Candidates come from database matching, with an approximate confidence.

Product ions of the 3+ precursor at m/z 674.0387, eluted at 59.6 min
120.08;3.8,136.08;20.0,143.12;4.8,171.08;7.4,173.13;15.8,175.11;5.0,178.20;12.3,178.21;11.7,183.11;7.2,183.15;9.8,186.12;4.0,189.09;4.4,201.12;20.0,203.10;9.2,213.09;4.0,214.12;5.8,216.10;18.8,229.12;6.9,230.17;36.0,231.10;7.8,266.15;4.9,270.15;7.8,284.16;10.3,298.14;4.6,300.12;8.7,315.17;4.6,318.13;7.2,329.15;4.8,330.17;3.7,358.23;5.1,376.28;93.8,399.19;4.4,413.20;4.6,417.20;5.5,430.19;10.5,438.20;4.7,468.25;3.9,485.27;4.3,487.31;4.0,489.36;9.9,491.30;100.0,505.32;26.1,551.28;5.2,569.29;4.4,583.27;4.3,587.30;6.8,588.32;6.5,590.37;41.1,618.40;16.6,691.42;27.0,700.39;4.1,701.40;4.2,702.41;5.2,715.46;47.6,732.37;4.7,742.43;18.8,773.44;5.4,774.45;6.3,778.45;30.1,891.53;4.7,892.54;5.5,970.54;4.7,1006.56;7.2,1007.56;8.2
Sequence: ISTEVGITNVDLSTVDK(+229.16)
P(correct): 99%
Other contenders: none close
Modified residues: a TMT 6/10/11-plex tag on K17; Chemical formula: C84[13C]4H151N20[15N]O32; Theoretical neutral mass: 2019.0939 Da; Matched intensity: 65%; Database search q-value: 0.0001; Species: Mus musculus; Precursor neutral mass: 2019.094 Da
Fragment matches: 171.08 is internal-ST-H2O, 173.13 is a2, 183.11 is b2-H2O, 186.12 is internal-NV-CO, 189.09 is internal-ST, 201.12 is b2, 203.10 is internal-TE-CO, 213.09 is internal-TE-H2O, 214.12 is internal-NV, 216.10 is internal-TN, 229.12 is internal-EV, 230.17 is intact tag, 231.10 is internal-TE, 284.16 is b3-H2O, 300.12 is internal-STE-H2O, 315.17 is internal-TNV, 318.13 is internal-STE, 329.15 is internal-NVD, 330.17 is internal-TEV, 376.28 is y1, 413.20 is b4-H2O, 417.20 is internal-STEV, 430.19 is internal-TNVD, 491.30 is y2, 569.29 is b6-H2O, 587.30 is b6, 590.37 is y3, 691.42 is y4, 700.39 is b7, 778.45 is y5, 891.53 is y6, 1006.56 is y7, 1007.56 is y7 iso1

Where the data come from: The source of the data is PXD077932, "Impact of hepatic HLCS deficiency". This sample is of Mus musculus origin. Experimental condition: run type: fraction series; material: liver; genotype: Hlcs floxed; time: 24 h fasted; tmt mix: eGFP-injected control and iCre-injected Hlcs liver knockout; fraction: 16. The digest was prepared with trypsin. Spectra were acquired by HCD fragmentation; the instrument was Orbitrap Fusion Lumos.